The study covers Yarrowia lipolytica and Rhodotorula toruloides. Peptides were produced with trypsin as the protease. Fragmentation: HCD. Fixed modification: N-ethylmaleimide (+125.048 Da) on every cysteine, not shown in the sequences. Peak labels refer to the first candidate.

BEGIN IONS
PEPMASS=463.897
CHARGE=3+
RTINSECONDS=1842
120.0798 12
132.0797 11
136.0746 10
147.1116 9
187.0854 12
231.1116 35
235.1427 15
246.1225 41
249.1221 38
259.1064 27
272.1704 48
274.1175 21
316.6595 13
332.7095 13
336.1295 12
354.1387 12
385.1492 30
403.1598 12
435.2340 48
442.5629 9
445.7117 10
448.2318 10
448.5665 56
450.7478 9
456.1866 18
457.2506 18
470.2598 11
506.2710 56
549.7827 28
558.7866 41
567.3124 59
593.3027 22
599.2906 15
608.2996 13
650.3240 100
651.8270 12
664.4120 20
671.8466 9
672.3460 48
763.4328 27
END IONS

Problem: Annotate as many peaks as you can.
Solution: y1 +K 147.1116; y4 +PPE 470.2598; y5 +P 567.3124; y7 +PV 763.4328; y8 2+ +H 450.7478; y10 2+ +ES 558.7866; y11 2+ +W 651.8270; b2 +SW 274.1175; b3 +E 403.1598; y10-H2O 2+ 549.7827; b3-H2O 385.1492; a2 246.1225; int. ESH-H2O 336.1295; int. ESH 354.1387

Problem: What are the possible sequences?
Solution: SWESHPVPPPEK
Confidence: confident, 99%

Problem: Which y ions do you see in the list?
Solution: y1, y4, y5, y7, y8, y10 and y11.

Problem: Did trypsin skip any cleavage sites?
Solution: The peptide contains none.

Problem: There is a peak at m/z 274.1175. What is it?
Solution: The peak at m/z 274.1175 belongs to b2, i.e. the first 2 residues (SW), charge 1+.

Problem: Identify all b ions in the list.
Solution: b2 and b3.